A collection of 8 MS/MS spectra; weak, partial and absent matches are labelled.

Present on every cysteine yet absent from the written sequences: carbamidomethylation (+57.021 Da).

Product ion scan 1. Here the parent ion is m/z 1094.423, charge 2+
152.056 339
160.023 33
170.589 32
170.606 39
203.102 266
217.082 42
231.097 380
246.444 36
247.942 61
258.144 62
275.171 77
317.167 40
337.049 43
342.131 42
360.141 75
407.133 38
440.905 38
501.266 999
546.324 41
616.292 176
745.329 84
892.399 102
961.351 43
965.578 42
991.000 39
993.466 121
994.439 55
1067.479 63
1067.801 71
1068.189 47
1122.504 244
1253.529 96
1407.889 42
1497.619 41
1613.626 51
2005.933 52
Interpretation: TEESEDDEMETFEDPEQK (99%)
Elemental formula: C88H130N20O43S; Cleavages seen: 11 of 17
Peak labels: 501.266 y4; 231.097 b2; 203.102 a2; 1122.504 y9; 616.292 y5; 993.466 y8; 892.399 y7; 1253.529 y10; 745.329 y6; 275.171 y2; 360.141 b3; 258.144 y2-NH3; 342.131 b3-H2O; 217.082 internal ES; 1497.619 y12

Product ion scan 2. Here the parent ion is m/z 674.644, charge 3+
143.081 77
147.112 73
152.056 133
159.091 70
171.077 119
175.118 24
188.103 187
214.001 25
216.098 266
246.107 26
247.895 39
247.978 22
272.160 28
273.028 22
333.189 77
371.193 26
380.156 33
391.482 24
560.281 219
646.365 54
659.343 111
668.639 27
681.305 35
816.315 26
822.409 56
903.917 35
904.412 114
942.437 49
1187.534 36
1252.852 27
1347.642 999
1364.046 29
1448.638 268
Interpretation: NTSSALSSSGSTHNETQWK (90%)
Elemental formula: C82H128N26O34; Cleavages seen: 7 of 18
Peak labels: 1448.638 y13; 216.098 b2; 188.103 a2; 333.189 y2; 147.112 y1; 159.091 Imm-W; 942.437 y7; 1187.534 y10; 903.917 y17++; 681.305 y12++; 272.160 internal SAL; 668.639 precursor-H2O+++; 246.107 internal SSA

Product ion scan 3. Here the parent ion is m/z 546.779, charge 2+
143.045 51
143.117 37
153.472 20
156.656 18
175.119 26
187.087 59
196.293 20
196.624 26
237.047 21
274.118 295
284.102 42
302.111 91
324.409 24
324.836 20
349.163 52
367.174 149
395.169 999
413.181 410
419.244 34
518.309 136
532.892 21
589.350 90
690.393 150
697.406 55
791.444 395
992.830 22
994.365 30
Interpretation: DWTTAVMLR (99%)
Elemental formula: C48H77N13O14S; Cleavages seen: 6 of 8
Peak labels: 791.444 y7; 274.118 a2; 690.393 y6; 518.309 y4; 302.111 b2; 589.350 y5; 284.102 b2-H2O; 419.244 y3; 175.119 y1

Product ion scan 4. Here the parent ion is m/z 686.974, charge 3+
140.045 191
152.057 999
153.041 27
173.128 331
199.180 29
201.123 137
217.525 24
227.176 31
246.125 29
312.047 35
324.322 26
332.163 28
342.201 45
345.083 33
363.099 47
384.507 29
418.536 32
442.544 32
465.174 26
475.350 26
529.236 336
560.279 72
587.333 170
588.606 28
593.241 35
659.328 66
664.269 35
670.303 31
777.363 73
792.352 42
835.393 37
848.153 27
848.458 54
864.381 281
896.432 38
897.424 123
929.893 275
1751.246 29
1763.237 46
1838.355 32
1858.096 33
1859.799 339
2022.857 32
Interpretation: SLMGSGAFSTVSDDDEERR (60%)
Peak labels: 173.128 a2; 864.381 y16++; 929.893 y17++; 201.123 b2; 792.352 y14++; 332.163 b3

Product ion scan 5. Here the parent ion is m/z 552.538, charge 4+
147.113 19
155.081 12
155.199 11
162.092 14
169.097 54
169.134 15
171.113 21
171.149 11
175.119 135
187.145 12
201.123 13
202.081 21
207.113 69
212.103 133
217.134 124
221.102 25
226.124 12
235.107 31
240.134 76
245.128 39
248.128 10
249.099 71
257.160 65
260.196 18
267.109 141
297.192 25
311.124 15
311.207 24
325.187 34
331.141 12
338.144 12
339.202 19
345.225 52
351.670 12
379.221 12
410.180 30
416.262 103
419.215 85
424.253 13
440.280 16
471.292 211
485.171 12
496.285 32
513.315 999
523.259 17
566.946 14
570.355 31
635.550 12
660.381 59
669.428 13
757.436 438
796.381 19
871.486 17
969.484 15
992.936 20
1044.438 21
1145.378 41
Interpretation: ASHNICLAMDTPGGLVVPNIK (90%)
Elemental formula: C95H159N27O29S2; Cleavages seen: 8 of 20
Peak labels: 471.292 y4; 570.355 y5; 410.180 b4; 796.381 b7; 147.113 y1; 260.196 y2; 523.259 b5; 669.428 y6

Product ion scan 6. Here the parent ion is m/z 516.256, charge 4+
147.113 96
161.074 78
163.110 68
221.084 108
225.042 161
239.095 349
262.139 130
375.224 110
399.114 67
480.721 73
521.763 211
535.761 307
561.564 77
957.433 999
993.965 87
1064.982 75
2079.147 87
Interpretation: RFGWDTHGLPVEYEIDK (90%)
Elemental formula: C95H136N24O28; Cleavages seen: 5 of 16
Peak labels: 957.433 b8; 535.761 b9++; 262.139 y2; 375.224 y3; 147.113 y1

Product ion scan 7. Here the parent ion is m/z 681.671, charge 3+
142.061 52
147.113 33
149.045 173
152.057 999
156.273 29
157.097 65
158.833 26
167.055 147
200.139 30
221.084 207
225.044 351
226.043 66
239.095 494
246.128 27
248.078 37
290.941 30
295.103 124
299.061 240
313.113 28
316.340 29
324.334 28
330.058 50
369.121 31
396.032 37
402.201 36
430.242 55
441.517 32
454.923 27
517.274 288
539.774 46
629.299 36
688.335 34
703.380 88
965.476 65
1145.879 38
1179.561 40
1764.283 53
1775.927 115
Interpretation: KLQNM[Oxidation]GINYDFSVSGTPR (90%)
Elemental formula: C88H139N25O29S; Cleavages seen: 5 of 17
Peak labels: 517.274 y5; 703.380 y7; 965.476 y9; 430.242 y4; 539.774 b9++; 688.335 b6

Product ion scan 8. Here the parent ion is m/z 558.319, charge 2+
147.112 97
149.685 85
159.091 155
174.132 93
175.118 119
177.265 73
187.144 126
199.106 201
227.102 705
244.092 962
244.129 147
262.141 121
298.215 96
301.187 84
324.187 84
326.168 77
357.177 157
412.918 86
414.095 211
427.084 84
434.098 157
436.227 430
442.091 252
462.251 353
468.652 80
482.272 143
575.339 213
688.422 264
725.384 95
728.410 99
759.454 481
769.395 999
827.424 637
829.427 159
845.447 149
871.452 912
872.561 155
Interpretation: DQLALLSIDK (99%)
Elemental formula: C49H86N12O17; Cleavages seen: 7 of 9
Peak labels: 244.092 b2; 759.454 y7; 462.251 y4; 688.422 y6; 575.339 y5; 357.177 b3; 872.561 y8; 244.129 y2-H2O; 262.141 y2; 147.112 y1

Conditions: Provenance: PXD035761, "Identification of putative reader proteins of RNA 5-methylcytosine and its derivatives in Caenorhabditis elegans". Species sampled: Caenorhabditis elegans. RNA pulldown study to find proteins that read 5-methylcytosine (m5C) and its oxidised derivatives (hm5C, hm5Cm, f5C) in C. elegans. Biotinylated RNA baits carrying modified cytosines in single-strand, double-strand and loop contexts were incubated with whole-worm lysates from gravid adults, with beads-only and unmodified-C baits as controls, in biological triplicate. Proteins were subjected to digestion with trypsin. The spectra were recorded on Q Exactive. The software merged each recognised isotope cluster into one peak at charge 1.